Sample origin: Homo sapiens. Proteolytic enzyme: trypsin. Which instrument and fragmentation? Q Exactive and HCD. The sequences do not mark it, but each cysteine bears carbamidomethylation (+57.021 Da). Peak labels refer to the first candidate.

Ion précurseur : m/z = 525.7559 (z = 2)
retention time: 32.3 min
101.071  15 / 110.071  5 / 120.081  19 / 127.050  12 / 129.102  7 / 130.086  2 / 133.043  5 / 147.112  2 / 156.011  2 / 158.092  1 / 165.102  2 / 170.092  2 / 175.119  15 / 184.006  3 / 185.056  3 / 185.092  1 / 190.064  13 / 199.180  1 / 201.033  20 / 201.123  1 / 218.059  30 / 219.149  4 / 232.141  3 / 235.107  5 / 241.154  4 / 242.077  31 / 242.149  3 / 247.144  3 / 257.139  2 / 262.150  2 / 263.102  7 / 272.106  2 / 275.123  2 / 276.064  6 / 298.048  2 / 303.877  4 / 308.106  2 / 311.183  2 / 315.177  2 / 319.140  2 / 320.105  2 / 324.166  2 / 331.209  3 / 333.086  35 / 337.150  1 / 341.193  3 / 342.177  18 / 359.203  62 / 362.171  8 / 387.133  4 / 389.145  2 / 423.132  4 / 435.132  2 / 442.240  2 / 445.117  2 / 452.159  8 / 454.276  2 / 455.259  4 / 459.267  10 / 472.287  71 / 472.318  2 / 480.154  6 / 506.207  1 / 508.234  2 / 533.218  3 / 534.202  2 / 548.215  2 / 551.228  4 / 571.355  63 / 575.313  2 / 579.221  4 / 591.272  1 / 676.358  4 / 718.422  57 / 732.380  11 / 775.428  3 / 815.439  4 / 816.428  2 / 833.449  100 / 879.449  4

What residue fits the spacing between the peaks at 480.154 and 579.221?
Gap 99.067: valine (V), residue mass 99.068.

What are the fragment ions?
175.119 y1 | 262.150 y2 | 359.203 y3 | 472.287 y4 | 571.355 y5 | 718.422 y6 | 833.449 y7 | 218.059 b2 | 333.086 b3 | 480.154 b4 | 579.221 b5 | 158.092 y1-17 | 341.193 y3-18 | 342.177 y3-17 | 454.276 y4-18 | 455.259 y4-17 | 815.439 y7-18 | 816.428 y7-17 | 190.064 a2 | 452.159 a4 | 551.228 a5 | 185.092 int(PS) | 219.149 int(FV-28) | 235.107 int(DF-28) | 247.144 int(FV) | 263.102 int(DF) | 276.064 int(CD) | 362.171 int(DFV) | 423.132 int(CDF) | 120.081 imm F | 133.043 imm C(cam)

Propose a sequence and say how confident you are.
GCDFVLPSR
Estimated probability: 99%
Looks chimeric with: GDFCIQVGR (2+, m/z 526.25): 232.141 y2 | 331.209 y3 | 459.267 y4 | 732.380 y6 | 879.449 y7